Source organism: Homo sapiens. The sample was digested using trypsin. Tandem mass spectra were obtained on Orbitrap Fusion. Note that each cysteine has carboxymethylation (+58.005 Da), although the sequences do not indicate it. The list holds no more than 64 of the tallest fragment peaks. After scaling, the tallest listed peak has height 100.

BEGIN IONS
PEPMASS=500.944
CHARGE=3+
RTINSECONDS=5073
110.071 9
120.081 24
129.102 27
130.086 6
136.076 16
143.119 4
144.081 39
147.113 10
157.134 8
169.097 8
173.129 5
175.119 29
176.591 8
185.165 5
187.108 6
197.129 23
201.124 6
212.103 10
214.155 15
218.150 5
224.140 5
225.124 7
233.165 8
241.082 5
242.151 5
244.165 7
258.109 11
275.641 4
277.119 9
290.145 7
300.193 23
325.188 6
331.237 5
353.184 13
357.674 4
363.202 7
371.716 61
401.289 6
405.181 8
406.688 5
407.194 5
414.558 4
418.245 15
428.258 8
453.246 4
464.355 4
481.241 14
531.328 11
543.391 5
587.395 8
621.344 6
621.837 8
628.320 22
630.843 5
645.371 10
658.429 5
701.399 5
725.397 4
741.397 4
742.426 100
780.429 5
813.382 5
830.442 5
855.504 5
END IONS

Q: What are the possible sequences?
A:
1. QLQEFIPNIKDR (confidence 0.99)

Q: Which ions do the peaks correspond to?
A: {"120.08": "immonium F", "175.12": "y1", "212.10": "internal PN", "214.16": "a2", "224.14": "b2-H2O", "225.12": "b2-NH3", "242.15": "b2", "258.11": "internal QE", "277.12": "internal EF", "290.15": "y2", "325.19": "internal IPN", "353.18": "b3-NH3", "363.20": "y6-NH3^2+", "371.72": "y6^2+", "405.18": "internal QEF", "418.25": "y3", "428.26": "y7^2+", "481.24": "b4-H2O", "531.33": "y4", "621.34": "y10-H2O^2+", "621.84": "y10-NH3^2+", "628.32": "b5-H2O", "645.37": "y5", "725.40": "y6-NH3", "741.40": "b6-H2O", "742.43": "y6", "855.50": "y7"}

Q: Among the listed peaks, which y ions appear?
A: y1, y2, y3, y4, y5, y6 and y7.

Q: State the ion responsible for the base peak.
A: The m/z 742.426 peak is y6, meaning the last 6 residues (PNIKDR), charge 1+.